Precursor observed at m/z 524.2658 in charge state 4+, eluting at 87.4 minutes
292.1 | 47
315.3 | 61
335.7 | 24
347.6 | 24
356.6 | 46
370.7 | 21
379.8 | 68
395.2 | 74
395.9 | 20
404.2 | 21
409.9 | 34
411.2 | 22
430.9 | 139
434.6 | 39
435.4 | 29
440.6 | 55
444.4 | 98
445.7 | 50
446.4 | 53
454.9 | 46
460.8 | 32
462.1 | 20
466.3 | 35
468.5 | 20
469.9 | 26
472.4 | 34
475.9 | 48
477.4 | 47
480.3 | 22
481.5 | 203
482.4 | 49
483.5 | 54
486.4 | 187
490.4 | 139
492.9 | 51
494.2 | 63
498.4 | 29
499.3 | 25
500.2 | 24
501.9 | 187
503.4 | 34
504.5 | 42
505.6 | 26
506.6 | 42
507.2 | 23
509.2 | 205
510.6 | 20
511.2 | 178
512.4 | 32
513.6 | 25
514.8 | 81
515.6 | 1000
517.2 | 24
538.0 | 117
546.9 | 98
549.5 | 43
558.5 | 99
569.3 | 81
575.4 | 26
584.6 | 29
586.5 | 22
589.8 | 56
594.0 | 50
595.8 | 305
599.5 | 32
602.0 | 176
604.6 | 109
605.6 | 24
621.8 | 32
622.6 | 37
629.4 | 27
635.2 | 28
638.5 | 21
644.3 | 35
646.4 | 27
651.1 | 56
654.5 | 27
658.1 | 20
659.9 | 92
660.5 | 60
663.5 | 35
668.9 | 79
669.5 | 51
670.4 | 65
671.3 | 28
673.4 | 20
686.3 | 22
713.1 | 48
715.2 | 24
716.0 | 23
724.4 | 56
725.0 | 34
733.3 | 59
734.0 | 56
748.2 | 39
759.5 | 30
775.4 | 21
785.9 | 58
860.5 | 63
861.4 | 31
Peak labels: 569.3 y5 | 670.4 y6 | 490.4 y9^2+ | 546.9 y10^2+ | 604.6 y11^2+ | 602.0 y16^3+ | 292.1 b2 | 629.4 b5 | 444.4 b7^2+ | 501.9 b8^2+ | 558.5 b9^2+ | 481.5 y9-H2O^2+ | 538.0 y10-H2O^2+ | 659.9 y12-H2O^2+ | 671.3 y6 M+1
Best match: YKHSLEEDLATHTSGHLR [confident, 99%]
Mass error: +2.4 ppm
Matched intensity: 24%
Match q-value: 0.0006
Precursor neutral mass: 2093.034 Da

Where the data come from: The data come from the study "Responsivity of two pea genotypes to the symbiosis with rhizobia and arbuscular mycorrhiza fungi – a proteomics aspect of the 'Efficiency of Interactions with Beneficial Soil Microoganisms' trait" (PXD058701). Sample origin: Lathyrus oleraceus. Sample conditions: strain: k-3358 (low responsive); material: root; treatment: Rhizobium leguminosarum bv. viciae RCAM 1026 + arbuscular mycorrhizal fungi; time: 4 weeks growth; medium: non-sterile soil. Cleavage enzyme: trypsin. Instrument and fragmentation method: LTQ Orbitrap, CID. MS2 resolution: low (0.5 m/z tolerance).